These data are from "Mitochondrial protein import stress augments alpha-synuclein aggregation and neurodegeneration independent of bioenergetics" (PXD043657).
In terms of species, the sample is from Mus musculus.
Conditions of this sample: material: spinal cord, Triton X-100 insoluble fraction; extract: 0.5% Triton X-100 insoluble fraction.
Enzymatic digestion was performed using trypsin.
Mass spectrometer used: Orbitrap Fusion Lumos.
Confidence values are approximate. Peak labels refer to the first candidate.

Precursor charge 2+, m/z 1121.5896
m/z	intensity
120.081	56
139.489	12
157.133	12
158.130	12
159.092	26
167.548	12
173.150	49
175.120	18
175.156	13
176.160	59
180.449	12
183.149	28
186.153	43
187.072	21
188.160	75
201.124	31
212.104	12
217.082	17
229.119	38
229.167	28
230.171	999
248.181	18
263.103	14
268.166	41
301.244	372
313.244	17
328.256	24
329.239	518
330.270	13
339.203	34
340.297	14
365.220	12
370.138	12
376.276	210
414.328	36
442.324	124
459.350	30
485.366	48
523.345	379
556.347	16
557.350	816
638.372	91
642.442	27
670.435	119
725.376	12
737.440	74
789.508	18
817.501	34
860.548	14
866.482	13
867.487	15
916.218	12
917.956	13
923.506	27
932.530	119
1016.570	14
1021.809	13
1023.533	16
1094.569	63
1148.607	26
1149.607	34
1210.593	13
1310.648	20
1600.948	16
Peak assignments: 376.276 y1 +K[TMT6plex], 523.345 y2 +F, 638.372 y3 +D, 737.440 y4 +V, 866.482 y5 +E, 923.506 y6 +G, 1094.569 y8 +GN, 1310.648 y10 +TD, 329.239 b1 +[TMT6plex]-V, 442.324 b2 +I, 557.350 b3 +D, 670.435 b4 +I, 817.501 b5 +F, 932.530 b6 +D, 1148.607 b8 +TD, 301.244 a1, 414.328 a2, 642.442 a4, 789.508 a5, 187.072 int GE, 201.124 int ID-CO, 217.082 int DT, 229.119 int ID, 263.103 int FD, 120.081 imm F, 230.171 tag ion, 1149.607 b8 13C
Candidates, best first:
#1 [TMT6plex]-VIDIFDTDGNGEVDFK[TMT6plex] | 99%
Monoisotopic mass: 2241.1571 Da
Error: +3.4 ppm
Share of listed intensity explained: 84%
Cleavages seen: 13 of 15
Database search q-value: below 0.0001
Source protein: Calcineurin subunit B type 1 (Ppp3r1, Q63810)
Location: 58-73
Neutral mass: 2241.165 Da